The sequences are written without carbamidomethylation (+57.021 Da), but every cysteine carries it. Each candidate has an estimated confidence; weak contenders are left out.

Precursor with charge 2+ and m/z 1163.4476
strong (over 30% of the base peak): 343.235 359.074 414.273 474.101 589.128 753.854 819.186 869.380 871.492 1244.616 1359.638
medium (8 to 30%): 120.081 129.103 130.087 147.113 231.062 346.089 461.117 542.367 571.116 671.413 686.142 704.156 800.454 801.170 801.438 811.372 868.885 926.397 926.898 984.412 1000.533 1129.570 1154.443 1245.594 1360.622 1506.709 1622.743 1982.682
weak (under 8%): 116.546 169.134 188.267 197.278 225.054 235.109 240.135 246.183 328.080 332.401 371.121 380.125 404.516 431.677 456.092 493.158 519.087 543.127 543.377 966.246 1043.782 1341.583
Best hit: EDDDDDDFDDEEAEEKAPVK 90%
Modified residues: none
Elemental formula: C94H136N22O47
Calculated monoisotopic mass: 2324.8928 Da
Precursor error: -5.2 ppm
From protein: Nucleophosmin (NPM1, P06748)
Residues: 174-193
Observed mass: 2324.881 Da
Residues whose order the peaks leave open: E1-D4
Assignments: y3 = 343.235; y4 = 414.273; y12 = 1359.638; y13++ = 753.854; y8 = 871.492; y11 = 1244.616; y10 = 1129.570; y6 = 671.413; y9 = 1000.533; internal DDD = 346.089; y7 = 800.454; y1 = 147.113; parent-H2O++ = 1154.443; y5 = 542.367; y13 = 1506.709; internal DD = 231.062; y1-H2O = 129.103; y14++ = 811.372; y16++ 13C = 926.898; y15++ = 868.885; internal DDDD = 461.117; y16++ = 926.397; y1-NH3 = 130.087; imm. F = 120.081; internal DDDF = 493.158; y2 = 246.183

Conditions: The sample was obtained from Homo sapiens. Acquired with HCD fragmentation.